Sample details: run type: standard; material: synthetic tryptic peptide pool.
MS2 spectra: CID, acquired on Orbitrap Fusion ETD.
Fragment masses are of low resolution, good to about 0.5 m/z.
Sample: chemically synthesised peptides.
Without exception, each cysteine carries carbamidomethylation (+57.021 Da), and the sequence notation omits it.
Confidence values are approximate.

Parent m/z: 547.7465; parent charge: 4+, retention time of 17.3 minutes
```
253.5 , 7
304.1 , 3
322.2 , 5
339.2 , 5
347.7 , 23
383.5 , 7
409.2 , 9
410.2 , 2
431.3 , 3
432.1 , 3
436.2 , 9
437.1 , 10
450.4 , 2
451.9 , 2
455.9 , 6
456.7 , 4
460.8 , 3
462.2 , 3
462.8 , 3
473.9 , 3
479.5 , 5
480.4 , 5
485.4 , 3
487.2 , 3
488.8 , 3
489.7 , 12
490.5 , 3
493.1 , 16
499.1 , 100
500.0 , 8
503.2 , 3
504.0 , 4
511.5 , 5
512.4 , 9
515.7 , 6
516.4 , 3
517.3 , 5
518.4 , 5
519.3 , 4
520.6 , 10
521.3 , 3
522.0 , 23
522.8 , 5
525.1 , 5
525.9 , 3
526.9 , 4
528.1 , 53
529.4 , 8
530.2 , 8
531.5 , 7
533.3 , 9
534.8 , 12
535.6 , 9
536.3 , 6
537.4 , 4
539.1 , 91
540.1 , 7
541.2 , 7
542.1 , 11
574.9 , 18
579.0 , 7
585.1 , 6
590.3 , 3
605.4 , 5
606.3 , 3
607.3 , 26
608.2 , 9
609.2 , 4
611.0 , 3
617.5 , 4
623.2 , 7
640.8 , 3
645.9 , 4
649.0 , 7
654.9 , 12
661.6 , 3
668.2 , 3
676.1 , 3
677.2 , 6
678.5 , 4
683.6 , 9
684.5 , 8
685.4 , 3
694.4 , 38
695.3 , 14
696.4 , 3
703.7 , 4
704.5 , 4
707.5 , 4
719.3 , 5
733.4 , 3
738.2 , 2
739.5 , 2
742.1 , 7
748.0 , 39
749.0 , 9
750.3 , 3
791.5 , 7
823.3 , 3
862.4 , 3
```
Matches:
1. HDGVPVKHYDCGESGNNFR | confident
Modifications: only the fixed ones; Mass error: +0.8 ppm; Explained intensity: 44%
Assignments: 322.2: y2 +FR; 436.2: y3 +N; 607.3: y5 +GN; 694.4: y6 +S; 347.7: y6^2; 823.3: y7 +E; 520.6: y9^2 +CG; 409.2: b4; 733.4: b7 +PVK; 574.9: b10^2 +HYD; 654.9: b11^2 +C; 437.1: b11^3; 683.6: b12^2 +G; 748.0: b13^2 +E; 499.1: b13^3; 528.1: b14^3 +S; 533.3: y4-NH3; 410.2: b4 iso1; 608.2: y5 iso1; 695.3: y6 iso1